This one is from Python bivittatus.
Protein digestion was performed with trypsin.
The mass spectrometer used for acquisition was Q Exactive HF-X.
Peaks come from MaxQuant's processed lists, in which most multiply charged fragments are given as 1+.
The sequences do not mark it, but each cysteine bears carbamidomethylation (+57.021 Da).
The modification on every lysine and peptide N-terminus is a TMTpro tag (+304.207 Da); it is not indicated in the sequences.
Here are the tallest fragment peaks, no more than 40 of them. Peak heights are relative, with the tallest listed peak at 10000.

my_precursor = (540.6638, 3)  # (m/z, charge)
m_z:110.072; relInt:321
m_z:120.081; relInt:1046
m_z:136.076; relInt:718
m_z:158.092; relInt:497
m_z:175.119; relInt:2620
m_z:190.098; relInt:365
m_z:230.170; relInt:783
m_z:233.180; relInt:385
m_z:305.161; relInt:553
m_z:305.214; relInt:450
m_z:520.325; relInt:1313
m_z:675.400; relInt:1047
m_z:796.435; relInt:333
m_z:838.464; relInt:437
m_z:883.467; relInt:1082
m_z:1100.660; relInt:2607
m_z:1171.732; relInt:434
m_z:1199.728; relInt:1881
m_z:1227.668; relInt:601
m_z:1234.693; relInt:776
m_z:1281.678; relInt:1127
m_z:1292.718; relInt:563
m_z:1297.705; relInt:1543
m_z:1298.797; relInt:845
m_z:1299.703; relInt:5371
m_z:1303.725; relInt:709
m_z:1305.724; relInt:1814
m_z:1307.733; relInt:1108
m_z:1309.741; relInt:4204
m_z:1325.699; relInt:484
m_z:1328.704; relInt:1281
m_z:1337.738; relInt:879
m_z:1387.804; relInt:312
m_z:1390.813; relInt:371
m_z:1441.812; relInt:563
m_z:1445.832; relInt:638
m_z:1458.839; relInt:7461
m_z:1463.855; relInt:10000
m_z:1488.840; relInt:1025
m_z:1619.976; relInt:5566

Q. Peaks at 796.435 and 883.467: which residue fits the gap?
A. Spacing 87.032 -> serine (S), residue mass 87.032.

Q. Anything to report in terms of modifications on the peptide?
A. The answer is no.

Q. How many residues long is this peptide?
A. Length: 8 residues.

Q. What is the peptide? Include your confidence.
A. KSFEVVFR, 99%

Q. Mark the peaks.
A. parent (1619.976), y1 (175.119), b4 (1100.660), b5 (1199.728), y4 (520.325), y7 (883.467), Imm-F (120.081), b6 (1298.797), y2-NH3 (305.161), y1-NH3 (158.092), intact tag (305.214), a5 (1171.732), y6 (796.435)

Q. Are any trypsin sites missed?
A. No cut occurred after K1, so the count is 1.